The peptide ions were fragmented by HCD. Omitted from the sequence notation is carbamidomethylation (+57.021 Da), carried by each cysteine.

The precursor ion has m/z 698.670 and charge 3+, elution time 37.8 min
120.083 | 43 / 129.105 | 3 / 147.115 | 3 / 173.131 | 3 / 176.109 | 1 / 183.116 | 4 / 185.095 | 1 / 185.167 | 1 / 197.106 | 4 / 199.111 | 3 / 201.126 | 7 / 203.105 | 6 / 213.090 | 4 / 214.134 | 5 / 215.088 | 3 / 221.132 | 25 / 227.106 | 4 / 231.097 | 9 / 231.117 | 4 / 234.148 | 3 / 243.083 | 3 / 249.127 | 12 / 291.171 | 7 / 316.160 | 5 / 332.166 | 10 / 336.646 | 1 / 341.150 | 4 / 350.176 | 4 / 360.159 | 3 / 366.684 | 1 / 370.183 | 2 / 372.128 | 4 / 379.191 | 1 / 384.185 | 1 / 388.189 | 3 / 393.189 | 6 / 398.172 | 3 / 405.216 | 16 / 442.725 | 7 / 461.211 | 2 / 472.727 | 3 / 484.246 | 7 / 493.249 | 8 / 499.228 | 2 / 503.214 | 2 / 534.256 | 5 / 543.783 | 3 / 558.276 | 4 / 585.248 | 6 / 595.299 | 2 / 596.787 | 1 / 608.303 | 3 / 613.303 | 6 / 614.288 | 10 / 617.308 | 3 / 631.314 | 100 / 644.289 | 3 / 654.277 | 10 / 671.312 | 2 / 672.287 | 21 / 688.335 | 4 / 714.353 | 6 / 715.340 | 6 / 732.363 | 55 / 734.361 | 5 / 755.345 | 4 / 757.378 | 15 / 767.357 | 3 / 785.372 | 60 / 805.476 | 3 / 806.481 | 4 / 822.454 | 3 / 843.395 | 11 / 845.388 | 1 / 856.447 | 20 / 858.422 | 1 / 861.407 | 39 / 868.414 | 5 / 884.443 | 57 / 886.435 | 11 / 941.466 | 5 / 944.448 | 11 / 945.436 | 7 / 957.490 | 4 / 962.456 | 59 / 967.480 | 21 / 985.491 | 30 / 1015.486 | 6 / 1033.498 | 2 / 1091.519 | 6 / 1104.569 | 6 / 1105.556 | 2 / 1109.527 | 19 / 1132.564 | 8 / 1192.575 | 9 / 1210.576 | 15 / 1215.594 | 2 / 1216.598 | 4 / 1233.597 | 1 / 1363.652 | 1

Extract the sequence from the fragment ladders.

A precursor at m/z 698.670 with charge 3+ means a neutral mass of 2092.988 Da.

y series read C-terminus first; origin at water plus a proton (19.018):
y1 147.115: +128.097 = K
y2 234.148: +87.033 = S
y3 291.171: +57.023 = G
y4 405.216: +114.045 = N
y5 534.256: +129.040 = E
y6 631.314: +97.058 = P
y7 732.363: +101.049 = T
y8 861.407: +129.044 = E
y9 962.456: +101.049 = T
y10 1109.527: +147.071 = F
y11 1210.576: +101.049 = T
Gap between the last y ion and the whole peptide (MH+): 883.42 = an unassigned stretch

With a proton (1.007) as the starting point, the b ladder from the N-terminus reads:
b 585.248: +584.241 = an unassigned stretch
b 672.287: +87.039 = S
b 785.372: +113.085 = L/I
b 884.443: +99.071 = V
b 985.491: +101.048 = T
b 1132.564: +147.073 = F

These steps get as far as (584.241 Da)SLVTFTETPENGSK, leaving the gaps open. Each L may be isoleucine.

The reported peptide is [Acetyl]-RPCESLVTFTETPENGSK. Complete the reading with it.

- [Acetyl]-RPC[Carbamidomethyl]E: calculated 584.238, observed 584.241
Whole peptide: calculated 2092.974 Da, measured 2092.988.

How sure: 99%
Fragment assignments: 147.115 -> y(1), 234.148 -> y(2), 291.171 -> y(3), 405.216 -> y(4), 534.256 -> y(5), 631.314 -> y(6), 316.160 -> y(6)^2, 732.363 -> y(7), 366.684 -> y(7)^2, 861.407 -> y(8), 962.456 -> y(9), 1109.527 -> y(10), 1210.576 -> y(11), 585.248 -> b(4), 672.287 -> b(5), 336.646 -> b(5)^2, 785.372 -> b(6), 393.189 -> b(6)^2, 884.443 -> b(7), 442.725 -> b(7)^2, 985.491 -> b(8), 493.249 -> b(8)^2, 1132.564 -> b(9), 617.308 -> b(10)^2, 129.105 -> y(1)-H2O, 388.189 -> y(4)-NH3, 613.303 -> y(6)-H2O, 614.288 -> y(6)-NH3, 714.353 -> y(7)-H2O, 715.340 -> y(7)-NH3, 843.395 -> y(8)-H2O, 944.448 -> y(9)-H2O, 945.436 -> y(9)-NH3, 472.727 -> y(9)-H2O^2, 1091.519 -> y(10)-H2O, 1192.575 -> y(11)-H2O, 596.787 -> y(11)-H2O^2, 654.277 -> b(5)-H2O, 767.357 -> b(6)-H2O, 384.185 -> b(6)-H2O^2, 967.480 -> b(8)-H2O, 484.246 -> b(8)-H2O^2, 558.276 -> b(9)-NH3^2, 1215.594 -> b(10)-H2O, 608.303 -> b(10)-H2O^2, 644.289 -> a(5), 757.378 -> a(6), 856.447 -> a(7), 957.490 -> a(8), 1104.569 -> a(9), 173.131 -> internal SL-CO, 183.116 -> internal SL-H2O, 199.111 -> internal TP, 201.126 -> internal SL, 221.132 -> internal TF-CO, 227.106 -> internal PE, 231.117 -> internal TF-H2O, 249.127 -> internal TF, 332.166 -> internal TFT-H2O, 341.150 -> internal PEN, 350.176 -> internal TFT, 398.172 -> internal PENG, 120.083 -> imm(F)